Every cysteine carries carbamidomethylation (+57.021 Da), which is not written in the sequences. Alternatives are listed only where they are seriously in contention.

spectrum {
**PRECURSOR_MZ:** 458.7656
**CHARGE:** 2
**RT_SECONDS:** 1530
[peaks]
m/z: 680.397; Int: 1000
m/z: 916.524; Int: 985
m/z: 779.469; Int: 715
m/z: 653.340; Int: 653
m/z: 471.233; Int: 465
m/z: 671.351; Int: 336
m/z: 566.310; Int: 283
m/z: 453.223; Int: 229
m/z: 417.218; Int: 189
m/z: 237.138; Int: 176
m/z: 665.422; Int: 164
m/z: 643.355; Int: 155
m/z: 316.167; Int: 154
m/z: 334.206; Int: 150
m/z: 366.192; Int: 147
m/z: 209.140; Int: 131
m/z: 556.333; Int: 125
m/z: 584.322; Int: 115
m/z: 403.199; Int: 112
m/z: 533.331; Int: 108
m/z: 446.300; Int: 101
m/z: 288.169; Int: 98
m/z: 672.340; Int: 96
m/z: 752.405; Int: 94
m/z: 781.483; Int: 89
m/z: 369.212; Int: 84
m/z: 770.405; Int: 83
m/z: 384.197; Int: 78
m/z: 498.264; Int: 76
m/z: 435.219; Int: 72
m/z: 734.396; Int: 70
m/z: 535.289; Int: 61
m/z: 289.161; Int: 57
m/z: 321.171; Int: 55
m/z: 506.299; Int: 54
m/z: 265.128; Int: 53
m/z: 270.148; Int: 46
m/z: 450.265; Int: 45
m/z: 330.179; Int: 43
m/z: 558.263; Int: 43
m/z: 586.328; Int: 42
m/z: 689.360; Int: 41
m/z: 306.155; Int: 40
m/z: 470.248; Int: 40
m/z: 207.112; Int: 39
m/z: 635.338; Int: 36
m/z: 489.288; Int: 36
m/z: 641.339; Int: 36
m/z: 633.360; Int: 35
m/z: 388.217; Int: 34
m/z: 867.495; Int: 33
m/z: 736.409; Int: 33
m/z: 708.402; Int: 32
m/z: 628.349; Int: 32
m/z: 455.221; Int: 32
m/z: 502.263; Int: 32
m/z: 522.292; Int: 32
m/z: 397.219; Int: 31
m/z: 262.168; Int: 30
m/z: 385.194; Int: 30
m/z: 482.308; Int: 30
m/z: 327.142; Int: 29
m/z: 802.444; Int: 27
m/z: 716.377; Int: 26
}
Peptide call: HVFSISVK, probability 99%
PTMs: none | Elemental formula: C43H69N11O11 | Precursor mass error: -1.3 ppm | Intensity explained: 68% | Bonds covered: 7 of 7 | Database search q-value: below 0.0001 | From protein: Carbohydrate family 9 binding domain-like (SAMN05444388_101140, A0A1M5FWE4) | Position in protein: 785-792 | Taxon: Flavobacterium johnsoniae | Order not shown by the fragments: none
Fragment matches: 209.140 [a2]; 237.138 [b2]; 366.192 [b3-H2O]; 384.197 [b3]; 446.300 [y4]; 453.223 [b4-H2O]; 471.233 [b4]; 533.331 [y5]; 566.310 [b5-H2O]; 584.322 [b5]; 643.355 [a6]; 653.340 [b6-H2O]; 671.351 [b6]; 680.397 [y6]; 752.405 [b7-H2O]; 770.405 [b7]; 779.469 [y7]; 916.524 [precursor]

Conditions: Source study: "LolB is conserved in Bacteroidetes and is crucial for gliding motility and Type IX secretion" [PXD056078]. The sample was sourced from Flavobacterium johnsoniae. Digestion enzyme: trypsin. Data were collected on timsTOF Pro.